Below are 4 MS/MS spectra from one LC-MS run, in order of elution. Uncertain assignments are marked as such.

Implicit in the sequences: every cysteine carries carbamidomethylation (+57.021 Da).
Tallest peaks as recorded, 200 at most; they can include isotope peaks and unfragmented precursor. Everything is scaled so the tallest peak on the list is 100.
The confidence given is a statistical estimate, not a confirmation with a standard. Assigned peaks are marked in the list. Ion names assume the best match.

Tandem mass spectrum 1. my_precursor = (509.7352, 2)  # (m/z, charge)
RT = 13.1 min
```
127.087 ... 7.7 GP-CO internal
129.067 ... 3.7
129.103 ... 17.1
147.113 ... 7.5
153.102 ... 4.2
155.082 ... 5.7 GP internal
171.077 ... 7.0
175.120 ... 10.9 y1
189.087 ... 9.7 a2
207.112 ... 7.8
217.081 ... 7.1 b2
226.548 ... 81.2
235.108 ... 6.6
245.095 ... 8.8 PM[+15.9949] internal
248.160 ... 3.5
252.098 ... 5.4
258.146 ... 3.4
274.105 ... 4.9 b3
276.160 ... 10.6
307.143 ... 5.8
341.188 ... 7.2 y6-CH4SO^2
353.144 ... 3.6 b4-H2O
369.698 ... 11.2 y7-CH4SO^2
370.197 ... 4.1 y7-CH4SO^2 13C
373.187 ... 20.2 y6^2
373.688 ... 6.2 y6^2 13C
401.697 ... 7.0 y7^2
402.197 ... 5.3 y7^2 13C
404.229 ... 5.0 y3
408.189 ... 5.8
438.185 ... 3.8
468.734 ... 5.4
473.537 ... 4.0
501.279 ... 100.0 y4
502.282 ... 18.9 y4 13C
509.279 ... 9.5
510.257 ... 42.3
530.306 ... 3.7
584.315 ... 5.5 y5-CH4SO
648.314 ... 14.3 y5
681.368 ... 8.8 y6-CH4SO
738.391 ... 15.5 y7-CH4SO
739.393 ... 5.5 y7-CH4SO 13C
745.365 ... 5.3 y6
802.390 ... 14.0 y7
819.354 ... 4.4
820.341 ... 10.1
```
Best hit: TDGPM[+15.9949]PQTR
Confidence: confident
Theoretical neutral mass: 1017.4549 Da | Bond coverage: 6 of 8 | Species: Fervidobacterium pennivorans

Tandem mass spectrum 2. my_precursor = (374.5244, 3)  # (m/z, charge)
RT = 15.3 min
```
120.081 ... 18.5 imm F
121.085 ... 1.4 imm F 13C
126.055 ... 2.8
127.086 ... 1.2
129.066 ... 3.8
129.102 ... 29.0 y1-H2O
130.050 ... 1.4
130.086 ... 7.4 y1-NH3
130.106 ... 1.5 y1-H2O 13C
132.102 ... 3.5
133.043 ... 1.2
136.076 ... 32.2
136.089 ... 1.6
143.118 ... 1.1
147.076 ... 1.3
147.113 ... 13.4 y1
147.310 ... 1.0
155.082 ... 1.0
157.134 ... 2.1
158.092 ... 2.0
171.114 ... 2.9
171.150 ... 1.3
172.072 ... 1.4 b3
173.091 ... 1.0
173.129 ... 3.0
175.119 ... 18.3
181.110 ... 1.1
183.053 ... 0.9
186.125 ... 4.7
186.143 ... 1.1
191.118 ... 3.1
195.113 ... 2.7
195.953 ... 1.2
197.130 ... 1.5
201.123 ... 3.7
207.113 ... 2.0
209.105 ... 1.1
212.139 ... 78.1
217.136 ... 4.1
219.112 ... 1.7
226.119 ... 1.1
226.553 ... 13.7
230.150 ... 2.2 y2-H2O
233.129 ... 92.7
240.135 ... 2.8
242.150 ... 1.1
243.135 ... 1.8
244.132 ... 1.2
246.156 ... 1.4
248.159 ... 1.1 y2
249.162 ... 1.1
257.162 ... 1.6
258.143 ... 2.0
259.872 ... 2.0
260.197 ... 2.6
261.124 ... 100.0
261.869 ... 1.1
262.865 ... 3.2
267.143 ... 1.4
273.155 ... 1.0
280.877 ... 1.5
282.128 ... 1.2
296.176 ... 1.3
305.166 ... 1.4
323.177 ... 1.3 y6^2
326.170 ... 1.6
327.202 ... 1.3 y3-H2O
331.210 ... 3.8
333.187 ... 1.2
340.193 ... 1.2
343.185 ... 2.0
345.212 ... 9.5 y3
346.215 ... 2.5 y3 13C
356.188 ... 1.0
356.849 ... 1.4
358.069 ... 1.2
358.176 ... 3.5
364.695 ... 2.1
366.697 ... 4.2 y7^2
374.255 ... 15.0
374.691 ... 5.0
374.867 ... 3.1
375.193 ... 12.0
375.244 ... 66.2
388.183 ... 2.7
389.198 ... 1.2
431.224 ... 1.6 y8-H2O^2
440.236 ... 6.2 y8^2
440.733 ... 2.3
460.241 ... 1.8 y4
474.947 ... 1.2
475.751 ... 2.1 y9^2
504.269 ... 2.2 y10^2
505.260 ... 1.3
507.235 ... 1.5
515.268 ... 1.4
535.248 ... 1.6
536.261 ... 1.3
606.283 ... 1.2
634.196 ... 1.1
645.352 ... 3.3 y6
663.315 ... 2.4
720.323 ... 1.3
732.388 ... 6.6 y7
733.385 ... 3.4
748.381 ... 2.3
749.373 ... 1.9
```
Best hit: GGGAFSGKDPTK
Confidence: fairly confident
Theoretical neutral mass: 1120.5513 Da | Bond coverage: 9 of 11 | Species: Fervidobacterium pennivorans

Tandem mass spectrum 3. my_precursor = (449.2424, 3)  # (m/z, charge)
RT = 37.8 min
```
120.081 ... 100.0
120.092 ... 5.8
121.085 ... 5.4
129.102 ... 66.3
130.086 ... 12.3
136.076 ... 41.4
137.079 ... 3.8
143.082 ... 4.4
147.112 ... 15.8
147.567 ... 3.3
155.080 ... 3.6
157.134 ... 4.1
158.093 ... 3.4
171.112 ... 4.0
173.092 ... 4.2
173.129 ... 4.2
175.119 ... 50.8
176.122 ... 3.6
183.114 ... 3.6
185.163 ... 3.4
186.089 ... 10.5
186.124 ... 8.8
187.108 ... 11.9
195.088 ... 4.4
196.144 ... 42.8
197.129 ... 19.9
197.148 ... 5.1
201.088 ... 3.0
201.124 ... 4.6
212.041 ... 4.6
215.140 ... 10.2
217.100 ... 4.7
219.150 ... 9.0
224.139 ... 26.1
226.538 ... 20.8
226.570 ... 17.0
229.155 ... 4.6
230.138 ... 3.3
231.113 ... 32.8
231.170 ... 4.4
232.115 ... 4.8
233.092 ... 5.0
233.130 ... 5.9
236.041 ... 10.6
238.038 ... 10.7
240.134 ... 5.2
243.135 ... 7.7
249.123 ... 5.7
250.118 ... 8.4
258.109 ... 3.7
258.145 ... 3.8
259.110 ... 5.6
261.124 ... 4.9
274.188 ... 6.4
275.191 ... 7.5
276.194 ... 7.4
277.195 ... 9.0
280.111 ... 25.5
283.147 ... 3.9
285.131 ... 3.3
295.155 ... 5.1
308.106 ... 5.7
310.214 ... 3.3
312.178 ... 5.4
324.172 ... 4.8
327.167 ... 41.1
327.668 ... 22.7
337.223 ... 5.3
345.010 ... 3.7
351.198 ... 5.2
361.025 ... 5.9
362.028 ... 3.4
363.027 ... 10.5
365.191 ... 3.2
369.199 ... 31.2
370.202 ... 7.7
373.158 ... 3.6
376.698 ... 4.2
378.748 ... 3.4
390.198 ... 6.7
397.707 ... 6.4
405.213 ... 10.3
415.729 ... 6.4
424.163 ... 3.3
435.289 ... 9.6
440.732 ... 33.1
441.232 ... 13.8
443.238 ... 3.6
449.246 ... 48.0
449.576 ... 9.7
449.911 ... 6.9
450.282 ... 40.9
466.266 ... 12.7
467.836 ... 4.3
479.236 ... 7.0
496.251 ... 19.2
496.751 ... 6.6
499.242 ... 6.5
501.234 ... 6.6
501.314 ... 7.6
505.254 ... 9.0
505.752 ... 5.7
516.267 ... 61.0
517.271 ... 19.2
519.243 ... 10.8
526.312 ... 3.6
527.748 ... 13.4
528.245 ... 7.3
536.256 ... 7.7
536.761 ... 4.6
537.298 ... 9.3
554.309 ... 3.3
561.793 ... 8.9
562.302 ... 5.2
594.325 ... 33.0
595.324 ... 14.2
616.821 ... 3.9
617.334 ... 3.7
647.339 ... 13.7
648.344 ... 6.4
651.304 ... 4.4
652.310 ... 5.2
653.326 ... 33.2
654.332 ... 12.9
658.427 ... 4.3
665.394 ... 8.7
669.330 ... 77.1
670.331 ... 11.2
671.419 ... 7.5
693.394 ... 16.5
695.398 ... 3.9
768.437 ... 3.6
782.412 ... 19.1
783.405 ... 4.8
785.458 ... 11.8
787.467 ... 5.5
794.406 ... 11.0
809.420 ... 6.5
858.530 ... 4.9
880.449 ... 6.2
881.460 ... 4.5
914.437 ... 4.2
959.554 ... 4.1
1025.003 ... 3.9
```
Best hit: not identified

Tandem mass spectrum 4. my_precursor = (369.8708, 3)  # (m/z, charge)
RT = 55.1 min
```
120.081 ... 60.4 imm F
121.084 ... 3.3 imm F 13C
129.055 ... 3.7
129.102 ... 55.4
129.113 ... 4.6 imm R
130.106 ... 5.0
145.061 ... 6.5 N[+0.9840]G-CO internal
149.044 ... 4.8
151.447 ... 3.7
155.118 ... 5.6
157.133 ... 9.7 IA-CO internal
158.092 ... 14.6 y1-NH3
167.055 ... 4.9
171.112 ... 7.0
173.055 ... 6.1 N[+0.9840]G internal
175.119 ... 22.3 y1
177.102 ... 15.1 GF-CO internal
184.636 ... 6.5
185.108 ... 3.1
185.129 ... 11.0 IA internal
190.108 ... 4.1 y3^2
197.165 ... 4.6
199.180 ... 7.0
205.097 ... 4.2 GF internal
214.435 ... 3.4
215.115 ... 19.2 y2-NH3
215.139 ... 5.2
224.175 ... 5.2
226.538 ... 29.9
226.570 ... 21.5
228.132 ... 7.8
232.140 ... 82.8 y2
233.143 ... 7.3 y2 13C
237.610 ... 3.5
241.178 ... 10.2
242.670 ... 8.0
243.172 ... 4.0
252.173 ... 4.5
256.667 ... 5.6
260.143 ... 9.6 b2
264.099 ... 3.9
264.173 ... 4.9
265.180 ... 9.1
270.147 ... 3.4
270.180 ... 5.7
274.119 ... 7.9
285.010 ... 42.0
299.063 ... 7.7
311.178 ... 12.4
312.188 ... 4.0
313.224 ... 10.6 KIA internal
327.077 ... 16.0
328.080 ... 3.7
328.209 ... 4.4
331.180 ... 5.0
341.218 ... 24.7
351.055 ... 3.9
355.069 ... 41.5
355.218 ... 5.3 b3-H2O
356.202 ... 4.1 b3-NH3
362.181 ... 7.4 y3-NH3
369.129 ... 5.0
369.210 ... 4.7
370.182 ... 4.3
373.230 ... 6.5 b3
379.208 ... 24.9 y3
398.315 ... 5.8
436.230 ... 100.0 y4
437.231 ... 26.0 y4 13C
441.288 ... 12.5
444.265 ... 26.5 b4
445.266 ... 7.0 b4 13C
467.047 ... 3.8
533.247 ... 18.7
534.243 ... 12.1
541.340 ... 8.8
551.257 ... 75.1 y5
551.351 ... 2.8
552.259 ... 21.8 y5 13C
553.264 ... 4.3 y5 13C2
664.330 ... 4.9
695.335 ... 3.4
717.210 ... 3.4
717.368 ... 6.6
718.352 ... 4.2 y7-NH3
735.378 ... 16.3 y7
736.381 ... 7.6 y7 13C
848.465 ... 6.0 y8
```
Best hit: MKIAIN[+0.9840]GFGR
Confidence: confident
Theoretical neutral mass: 1106.5907 Da | Bond coverage: 8 of 9 | Species: Fervidobacterium pennivorans

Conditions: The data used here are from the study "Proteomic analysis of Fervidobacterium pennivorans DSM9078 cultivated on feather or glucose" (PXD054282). Organism of origin: Fervidobacterium pennivorans DSM 9078. Proteins were extracted by bead-beating, briefly run into SDS-PAGE as a single band, alkylated and digested with trypsin. Peptides were analysed on an Orbitrap Exploris 480 in data-dependent mode and quantified by spectral counting. The sample: strain: DSM 9078; genome: CP003260. The digestion used trypsin. Measurements were performed with Orbitrap Exploris 480 as the instrument.